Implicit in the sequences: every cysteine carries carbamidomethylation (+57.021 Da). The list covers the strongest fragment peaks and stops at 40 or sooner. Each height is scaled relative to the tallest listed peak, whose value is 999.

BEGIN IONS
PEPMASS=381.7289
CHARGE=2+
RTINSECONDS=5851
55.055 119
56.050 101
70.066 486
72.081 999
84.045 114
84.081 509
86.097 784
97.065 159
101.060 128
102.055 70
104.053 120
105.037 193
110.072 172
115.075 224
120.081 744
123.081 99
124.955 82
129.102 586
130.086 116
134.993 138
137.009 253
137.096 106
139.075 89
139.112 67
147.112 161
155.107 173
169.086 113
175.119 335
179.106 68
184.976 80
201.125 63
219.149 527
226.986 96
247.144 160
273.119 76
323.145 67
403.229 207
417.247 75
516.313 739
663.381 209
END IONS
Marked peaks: {"imm(V)": 72.081, "imm(Q-NH3)": 84.045, "imm(K-NH3)": 84.081, "imm(L/I)": 86.097, "imm(F)": 120.081, "y1-H2O": 129.102, "y1-NH3": 130.086, "y1": 147.112, "y2-NH3": 201.125, "a2": 219.149, "b2": 247.144, "y4": 403.229, "b4": 417.247, "y5": 516.313}
Proposed sequence: FVLGQAK [0.45]; alternatively FVIGQAK [0.45]
Mass alone cannot separate the I and L versions.

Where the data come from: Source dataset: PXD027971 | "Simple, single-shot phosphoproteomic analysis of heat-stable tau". The study's record names Macaca mulatta and Rattus norvegicus. Sample details: material: dorsolateral prefrontal cortex; time: 19.5 years of age; age group: aged, low tau phosphorylation; extract: heat-stable fraction, total lysate (unenriched). Digestion protease: trypsin. Instrument used: Q Exactive.